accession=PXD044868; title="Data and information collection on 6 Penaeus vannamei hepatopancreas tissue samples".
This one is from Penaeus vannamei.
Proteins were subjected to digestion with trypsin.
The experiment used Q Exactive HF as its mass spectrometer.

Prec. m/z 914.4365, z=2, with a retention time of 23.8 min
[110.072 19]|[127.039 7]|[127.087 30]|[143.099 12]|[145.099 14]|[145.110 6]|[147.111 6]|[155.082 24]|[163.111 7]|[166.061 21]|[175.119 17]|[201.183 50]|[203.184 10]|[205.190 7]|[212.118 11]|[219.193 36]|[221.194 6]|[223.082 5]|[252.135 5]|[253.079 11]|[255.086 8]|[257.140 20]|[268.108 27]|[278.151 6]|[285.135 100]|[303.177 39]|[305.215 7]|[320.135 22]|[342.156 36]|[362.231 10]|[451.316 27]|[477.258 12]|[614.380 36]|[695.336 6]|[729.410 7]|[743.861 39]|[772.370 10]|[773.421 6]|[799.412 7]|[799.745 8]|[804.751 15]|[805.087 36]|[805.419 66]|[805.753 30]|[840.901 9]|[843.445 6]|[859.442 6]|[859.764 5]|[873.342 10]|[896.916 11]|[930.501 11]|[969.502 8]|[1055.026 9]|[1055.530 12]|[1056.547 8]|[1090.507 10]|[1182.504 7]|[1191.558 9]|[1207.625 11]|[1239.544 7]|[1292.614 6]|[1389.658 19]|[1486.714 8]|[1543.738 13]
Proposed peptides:
1) FHGPPTTC(+57.02)SNDYK(+304.21) (prob. 0.99)
Mods: carbamidomethylation on C8 and an iTRAQ 8-plex tag on K13 | Mass error: +1.1 ppm | Bonds covered: 11 of 12
Labelled peaks:
| m/z | ion |
|---|---|
| 110.07 | immonium H |
| 252.14 | int. GPP |
| 257.14 | a2 |
| 285.14 | b2 |
| 305.22 | whole tag |
| 342.16 | b3 |
| 451.32 | y1 |
| 614.38 | y2 |
| 695.34 | y9++ |
| 729.41 | y3 |
| 743.86 | y10++ |
| 772.37 | y11++ |
| 840.90 | y12++ |
| 843.45 | y4 |
| 1090.51 | y6 |
| 1191.56 | y7 |
| 1292.61 | y8 |
| 1389.66 | y9 |
| 1486.71 | y10 |
| 1543.74 | y11 |